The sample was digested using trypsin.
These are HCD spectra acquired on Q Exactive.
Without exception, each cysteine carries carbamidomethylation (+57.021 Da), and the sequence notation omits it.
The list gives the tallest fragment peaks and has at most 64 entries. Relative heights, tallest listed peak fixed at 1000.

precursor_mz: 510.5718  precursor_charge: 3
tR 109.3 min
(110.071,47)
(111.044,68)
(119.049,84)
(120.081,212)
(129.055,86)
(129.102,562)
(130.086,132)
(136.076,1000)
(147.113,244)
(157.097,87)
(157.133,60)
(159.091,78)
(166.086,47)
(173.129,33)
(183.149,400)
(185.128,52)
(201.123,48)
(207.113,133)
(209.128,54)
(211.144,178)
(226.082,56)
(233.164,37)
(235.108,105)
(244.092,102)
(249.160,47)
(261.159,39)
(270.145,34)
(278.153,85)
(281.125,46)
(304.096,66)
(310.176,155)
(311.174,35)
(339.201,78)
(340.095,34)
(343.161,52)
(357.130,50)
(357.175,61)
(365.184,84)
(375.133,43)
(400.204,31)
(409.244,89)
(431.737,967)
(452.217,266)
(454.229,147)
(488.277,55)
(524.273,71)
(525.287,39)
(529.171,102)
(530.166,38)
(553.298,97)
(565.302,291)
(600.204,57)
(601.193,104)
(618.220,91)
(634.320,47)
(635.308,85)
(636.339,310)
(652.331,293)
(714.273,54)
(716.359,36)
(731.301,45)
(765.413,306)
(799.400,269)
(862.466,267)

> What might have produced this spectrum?
ENMGDAIYALSSMK
ID confidence: 99%
Other possibilities: -

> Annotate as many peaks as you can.
129.102,y1-H2O
130.086,y1-NH3
136.076,Y immonium
147.113,y1
226.082,b2-H2O
244.092,b2
278.153,y2
304.096,internal MGD
357.175,internal GDAI
365.184,y3
375.133,b3
400.204,y7(2+)
452.217,y4
529.171,b5-H2O
565.302,y5
600.204,b6-H2O
601.193,b6-NH3
618.220,b6
636.339,y6
714.273,b7-NH3
731.301,b7
799.400,y7

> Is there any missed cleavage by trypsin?
No missed cleavages.